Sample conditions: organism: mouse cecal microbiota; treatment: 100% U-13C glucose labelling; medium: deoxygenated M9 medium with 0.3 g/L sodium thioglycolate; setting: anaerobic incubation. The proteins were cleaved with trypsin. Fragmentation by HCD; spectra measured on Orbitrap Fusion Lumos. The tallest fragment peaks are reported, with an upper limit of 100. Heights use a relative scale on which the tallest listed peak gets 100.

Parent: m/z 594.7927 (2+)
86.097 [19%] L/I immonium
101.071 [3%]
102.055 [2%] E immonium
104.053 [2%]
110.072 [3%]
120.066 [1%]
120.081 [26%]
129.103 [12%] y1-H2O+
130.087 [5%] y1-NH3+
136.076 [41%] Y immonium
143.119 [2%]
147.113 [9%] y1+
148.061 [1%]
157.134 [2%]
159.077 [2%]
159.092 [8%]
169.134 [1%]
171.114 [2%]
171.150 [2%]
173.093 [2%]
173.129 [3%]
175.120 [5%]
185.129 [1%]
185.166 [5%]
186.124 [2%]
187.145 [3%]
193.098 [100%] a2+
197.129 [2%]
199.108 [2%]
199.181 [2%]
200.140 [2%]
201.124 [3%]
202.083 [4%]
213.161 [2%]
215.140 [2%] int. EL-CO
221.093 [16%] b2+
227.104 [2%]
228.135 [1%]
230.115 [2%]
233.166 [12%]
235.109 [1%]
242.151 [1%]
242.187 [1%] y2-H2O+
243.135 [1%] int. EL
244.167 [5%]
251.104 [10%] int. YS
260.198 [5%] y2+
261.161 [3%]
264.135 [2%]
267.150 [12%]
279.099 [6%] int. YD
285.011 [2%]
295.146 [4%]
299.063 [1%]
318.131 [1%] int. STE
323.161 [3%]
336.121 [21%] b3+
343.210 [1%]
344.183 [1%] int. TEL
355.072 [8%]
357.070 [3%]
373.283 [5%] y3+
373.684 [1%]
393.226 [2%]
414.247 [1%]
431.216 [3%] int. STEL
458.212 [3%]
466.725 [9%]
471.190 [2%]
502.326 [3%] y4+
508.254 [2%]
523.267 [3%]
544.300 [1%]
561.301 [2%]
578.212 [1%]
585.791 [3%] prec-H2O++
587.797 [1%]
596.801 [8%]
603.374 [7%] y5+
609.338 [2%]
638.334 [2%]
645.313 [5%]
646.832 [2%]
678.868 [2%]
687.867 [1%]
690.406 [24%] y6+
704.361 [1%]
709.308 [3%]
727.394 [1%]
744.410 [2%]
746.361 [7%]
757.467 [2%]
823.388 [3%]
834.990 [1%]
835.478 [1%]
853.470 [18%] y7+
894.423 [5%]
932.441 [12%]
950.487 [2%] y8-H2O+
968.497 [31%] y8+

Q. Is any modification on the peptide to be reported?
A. No, nothing to report.

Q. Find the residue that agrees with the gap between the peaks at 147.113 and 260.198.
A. The step is 113.085; leucine or isoleucine (L/I) has residue mass 113.084 and matches it.

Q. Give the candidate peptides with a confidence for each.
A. GYDYSTELLK
Estimated probability: 0.99

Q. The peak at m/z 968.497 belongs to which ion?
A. m/z 968.497, ion y8+, the last 8 residues (DYSTELLK), charge 1+.